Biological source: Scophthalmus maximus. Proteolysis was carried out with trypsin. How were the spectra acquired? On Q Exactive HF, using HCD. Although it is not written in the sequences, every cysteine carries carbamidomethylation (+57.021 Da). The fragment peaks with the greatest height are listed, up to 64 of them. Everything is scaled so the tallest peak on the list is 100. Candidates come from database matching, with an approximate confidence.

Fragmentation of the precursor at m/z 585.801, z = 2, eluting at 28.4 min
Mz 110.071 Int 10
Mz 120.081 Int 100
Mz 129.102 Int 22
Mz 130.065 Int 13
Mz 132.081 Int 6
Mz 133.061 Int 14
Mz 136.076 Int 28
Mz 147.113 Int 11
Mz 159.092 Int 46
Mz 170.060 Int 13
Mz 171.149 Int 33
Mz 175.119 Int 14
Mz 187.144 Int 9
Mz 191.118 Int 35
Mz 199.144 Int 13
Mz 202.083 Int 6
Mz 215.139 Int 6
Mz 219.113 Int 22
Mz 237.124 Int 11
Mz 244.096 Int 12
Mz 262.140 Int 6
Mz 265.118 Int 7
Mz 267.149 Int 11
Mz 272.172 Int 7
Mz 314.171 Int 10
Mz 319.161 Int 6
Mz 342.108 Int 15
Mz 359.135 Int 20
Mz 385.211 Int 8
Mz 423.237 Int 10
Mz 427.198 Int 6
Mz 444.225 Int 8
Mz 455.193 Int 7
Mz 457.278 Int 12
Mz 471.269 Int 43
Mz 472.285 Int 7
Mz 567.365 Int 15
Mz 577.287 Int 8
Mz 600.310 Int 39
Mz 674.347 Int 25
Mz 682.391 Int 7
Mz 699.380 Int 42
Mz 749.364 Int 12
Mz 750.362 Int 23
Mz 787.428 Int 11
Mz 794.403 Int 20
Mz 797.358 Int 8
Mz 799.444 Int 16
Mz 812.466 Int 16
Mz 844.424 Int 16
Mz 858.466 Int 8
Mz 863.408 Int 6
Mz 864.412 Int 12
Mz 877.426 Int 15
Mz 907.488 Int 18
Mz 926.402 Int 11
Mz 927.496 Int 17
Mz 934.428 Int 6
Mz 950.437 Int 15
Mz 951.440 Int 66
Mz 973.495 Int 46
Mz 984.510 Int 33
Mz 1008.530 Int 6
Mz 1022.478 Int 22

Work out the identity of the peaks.
mz,ion
159.09,Imm-W
175.12,y1
359.14,b3
471.27,y4
577.29,precursor-NH3 2+
600.31,y5
699.38,y6
812.47,y7
927.50,y8
984.51,y9

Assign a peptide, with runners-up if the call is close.
WGDLVEPQAR
Match confidence: 0.99
Further peaks fit a co-eluting peptide: VVDALGNAIDGK [z=2] - y1 147.11, b2 199.14, b3 314.17, y3 319.16, b4 385.21, y7 674.35, y8 787.43, y9 858.47, y10 973.50